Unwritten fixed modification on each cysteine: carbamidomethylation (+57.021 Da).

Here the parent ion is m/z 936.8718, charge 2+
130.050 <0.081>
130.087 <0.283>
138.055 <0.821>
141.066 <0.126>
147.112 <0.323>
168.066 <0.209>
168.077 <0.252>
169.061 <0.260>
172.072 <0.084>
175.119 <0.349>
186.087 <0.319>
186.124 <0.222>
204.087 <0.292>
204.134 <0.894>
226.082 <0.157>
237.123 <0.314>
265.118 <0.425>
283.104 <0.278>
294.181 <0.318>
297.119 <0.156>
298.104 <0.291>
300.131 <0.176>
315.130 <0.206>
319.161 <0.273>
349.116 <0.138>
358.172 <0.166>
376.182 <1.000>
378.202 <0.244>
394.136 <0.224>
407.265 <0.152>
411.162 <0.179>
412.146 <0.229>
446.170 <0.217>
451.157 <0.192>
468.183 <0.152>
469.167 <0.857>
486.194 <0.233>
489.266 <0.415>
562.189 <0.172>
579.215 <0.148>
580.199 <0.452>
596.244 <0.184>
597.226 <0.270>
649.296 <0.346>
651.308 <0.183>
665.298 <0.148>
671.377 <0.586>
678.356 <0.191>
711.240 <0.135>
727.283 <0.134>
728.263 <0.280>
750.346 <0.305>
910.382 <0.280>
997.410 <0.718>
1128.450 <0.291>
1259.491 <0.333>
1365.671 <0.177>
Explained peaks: y1-17 = 130.09; y1 = 147.11; b2-18 = 168.08; b2-17 = 169.06; NG internal = 172.07; b2 = 186.09; y2-18 = 186.12; y2 = 204.13; b3-18 = 297.12; b3-17 = 298.10; NGQ internal = 300.13; b3 = 315.13; y3 = 319.16; SCT internal = 349.12; y4-18 = 358.17; y4 = 376.18; b4-18 = 411.16; b4-17 = 412.15; CLGN[+0.9840] internal = 446.17; b5-18 = 468.18; b5-17 = 469.17; b5 = 486.19; y5 = 489.27; b6-18 = 596.24; b6-17 = 597.23; y6 = 649.30; b7-18 = 727.28; b7-17 = 728.26; y7 = 750.35; y8 = 910.38; y9 = 997.41; y10 = 1128.45; y11 = 1259.49
Best hit: QGENGQMMSCTCLGN[+0.9840]GK (confidence 99%)
Mods: deamidation on N15
Elemental formula: C70H117N23O29S4
Error: +1.1 ppm
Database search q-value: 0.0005
Protein's organism: Equus caballus
Precursor neutral mass: 1871.729 Da
Order not fixed by the main ion series: Q1-G2, N4-G5

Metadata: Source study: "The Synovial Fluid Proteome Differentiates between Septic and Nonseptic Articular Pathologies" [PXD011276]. Derived from Equus caballus. Experimental condition: material: synovial fluid; health: osteochondrosis; extract: ProteoMiner low-abundance protein enrichment, on-bead tryptic digest. Proteolytic enzyme: trypsin. These spectra were measured on Q Exactive.